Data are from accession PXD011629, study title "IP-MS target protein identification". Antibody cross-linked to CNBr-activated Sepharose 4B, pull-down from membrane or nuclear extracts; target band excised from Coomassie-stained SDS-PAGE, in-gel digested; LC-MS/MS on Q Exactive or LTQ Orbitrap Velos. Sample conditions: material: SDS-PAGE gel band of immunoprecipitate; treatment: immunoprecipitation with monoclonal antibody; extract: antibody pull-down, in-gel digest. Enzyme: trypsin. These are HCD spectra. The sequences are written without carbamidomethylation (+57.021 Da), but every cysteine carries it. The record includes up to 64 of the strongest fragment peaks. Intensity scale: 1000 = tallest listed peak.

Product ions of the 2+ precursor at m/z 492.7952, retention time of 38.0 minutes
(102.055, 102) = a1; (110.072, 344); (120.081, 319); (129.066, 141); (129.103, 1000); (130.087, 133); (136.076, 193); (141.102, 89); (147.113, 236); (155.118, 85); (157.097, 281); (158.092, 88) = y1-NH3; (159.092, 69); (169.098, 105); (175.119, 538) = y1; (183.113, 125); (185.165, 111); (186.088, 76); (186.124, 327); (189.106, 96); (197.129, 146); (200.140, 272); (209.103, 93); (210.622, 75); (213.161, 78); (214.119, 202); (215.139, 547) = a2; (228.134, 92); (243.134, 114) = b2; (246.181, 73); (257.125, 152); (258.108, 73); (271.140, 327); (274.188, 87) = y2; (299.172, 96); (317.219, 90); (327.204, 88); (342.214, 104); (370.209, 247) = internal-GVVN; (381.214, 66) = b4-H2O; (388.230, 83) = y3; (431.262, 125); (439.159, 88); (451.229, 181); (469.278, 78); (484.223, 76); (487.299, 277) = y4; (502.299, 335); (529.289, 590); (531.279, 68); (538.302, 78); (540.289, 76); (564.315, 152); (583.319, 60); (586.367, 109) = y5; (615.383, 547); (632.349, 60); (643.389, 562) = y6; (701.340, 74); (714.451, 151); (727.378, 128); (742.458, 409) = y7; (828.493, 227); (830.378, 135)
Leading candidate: EIVGVVNVR (99%)
Formula: C43H77N13O13
Calculated monoisotopic mass: 983.5764 Da
Mass error: -0.5 ppm
Intensity explained: 27%
Bond coverage: 7 of 8
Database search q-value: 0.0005
Protein: Man(5)GlcNAc(2)-PP-dolichol translocation protein RFT1 (RFT1, Q96AA3)
Taxon: Homo sapiens
Measured neutral mass: 983.576 Da
Probable co-eluting peptide: AGEYIFER (2+), giving b2 at 129.07; b3 at 258.11; y3 at 451.23; y4 at 564.32; y5 at 727.38